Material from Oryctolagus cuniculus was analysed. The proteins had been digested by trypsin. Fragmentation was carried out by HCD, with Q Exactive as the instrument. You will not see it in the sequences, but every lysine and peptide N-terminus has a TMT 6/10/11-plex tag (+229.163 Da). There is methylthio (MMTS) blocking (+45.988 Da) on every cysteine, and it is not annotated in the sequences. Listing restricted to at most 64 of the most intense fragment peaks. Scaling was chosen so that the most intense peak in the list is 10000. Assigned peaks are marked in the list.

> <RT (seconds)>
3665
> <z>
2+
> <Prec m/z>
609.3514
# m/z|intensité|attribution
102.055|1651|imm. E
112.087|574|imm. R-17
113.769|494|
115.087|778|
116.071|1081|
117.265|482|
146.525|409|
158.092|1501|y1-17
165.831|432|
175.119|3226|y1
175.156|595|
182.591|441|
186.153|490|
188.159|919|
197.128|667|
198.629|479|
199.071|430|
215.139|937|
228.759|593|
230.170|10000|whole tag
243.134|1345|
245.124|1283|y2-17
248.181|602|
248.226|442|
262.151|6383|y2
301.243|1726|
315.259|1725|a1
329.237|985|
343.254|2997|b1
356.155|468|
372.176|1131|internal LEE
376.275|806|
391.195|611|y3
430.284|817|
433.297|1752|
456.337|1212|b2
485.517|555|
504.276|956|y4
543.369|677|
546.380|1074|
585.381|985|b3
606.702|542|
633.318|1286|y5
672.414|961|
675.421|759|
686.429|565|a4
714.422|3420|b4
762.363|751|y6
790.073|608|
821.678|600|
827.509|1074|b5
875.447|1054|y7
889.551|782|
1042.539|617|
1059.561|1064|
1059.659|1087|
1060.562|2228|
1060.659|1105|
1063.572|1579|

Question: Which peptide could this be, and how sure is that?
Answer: ILEEIESR, 0.99

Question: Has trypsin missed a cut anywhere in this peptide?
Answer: Count: 0.

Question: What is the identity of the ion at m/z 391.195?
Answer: For m/z 391.195, the assignment is y3: the last 3 residues (ESR), charge 1+.

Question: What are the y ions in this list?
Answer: y1, y2, y3, y4, y5, y6 and y7.

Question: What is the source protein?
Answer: GC-rich sequence DNA-binding factor 2 (GCFC2, G1SFZ5), residues 383 to 390.